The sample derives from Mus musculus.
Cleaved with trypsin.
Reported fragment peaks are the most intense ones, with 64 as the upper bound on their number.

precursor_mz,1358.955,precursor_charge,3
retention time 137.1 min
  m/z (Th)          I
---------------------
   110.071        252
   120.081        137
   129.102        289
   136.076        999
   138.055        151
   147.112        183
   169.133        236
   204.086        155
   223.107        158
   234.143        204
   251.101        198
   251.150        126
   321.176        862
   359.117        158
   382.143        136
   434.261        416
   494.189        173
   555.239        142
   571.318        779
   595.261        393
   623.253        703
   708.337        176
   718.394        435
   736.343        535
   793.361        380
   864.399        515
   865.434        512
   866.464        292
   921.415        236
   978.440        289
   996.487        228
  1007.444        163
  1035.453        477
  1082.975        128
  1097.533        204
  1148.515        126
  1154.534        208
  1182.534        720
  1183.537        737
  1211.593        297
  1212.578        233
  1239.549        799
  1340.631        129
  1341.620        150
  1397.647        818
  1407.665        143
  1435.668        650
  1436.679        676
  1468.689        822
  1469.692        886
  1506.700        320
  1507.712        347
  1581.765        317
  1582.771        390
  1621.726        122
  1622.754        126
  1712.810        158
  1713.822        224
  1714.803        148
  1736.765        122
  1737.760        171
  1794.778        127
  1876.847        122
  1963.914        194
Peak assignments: y1 +K 147.11, y2 +S 234.14, y3 +S 321.18, y4 +I 434.26, y5 +H 571.32, y6 +F 718.39, y8 +MF 996.49, y9 +T 1097.53, y10 +N 1211.59, y11 +E 1340.63, y12 +G 1397.65, y13 +A 1468.69, y14 +I 1581.77, y15 +M 1712.81, b5 623.25, b6 +L 736.34, b7 +G 793.36, b8 +A 864.40, b9 +G 921.42, b10 +G 978.44, b11 +G 1035.45, b12 +F 1182.53, b13 +G 1239.55, b15 +PV 1435.67, b16 +A 1506.70, b17 +D 1621.73, b18 +D 1736.77, b21^2 +GYG 1007.44, y1-H2O 129.10, a5 595.26, a12 1154.53, internal-SY-CO 223.11, internal-SY 251.10, internal-HL 251.15, internal-ADDG 359.12, internal-SYM 382.14, internal-PVADDG 555.24, immonium H 110.07, immonium F 120.08, immonium Y 136.08, b12 13C 1183.54, b15 13C 1436.68, y13 13C 1469.69, b16 13C 1507.71, y14 13C 1582.77, y15 13C 1713.82, b18 13C 1737.76
Matches:
1. [-17.0265]-QYPNHLGAGGGFGPVADDGYGVSYMIAGENTMFFHISSK, 0.99
Monoisotopic mass: 4073.8353 Da
Cleavages seen: 28 of 38
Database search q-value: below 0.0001
Source protein: Carnitine O-palmitoyltransferase 1, muscle isoform (Cpt1b, Q924X2)
Taxon: Mus musculus